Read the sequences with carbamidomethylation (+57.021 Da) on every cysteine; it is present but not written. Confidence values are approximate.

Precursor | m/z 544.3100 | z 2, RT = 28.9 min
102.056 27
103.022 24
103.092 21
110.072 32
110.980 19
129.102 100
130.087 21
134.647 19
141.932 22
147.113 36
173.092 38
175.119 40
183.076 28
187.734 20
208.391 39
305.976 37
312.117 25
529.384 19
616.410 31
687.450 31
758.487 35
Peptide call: EAEAASIKIR - high
Share of listed intensity explained: 41%
Bonds covered: 5 of 9
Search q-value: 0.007
Taxon: Homo sapiens
Neutral mass: 1086.605 Da
Stretches of unproven order: E1-E3, I7-I9
Labelled peaks:
y1: 175.119
y4: 529.384
y5: 616.410
y6: 687.450
y7: 758.487
b2-H2O: 183.076
b3-H2O: 312.117
a1: 102.056
a2: 173.092

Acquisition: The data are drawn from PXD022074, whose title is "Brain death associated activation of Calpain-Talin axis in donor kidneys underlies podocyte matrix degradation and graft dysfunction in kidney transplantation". The specimen is from Homo sapiens. The digest was prepared with trypsin. The instrument in this experiment was Q Exactive HF.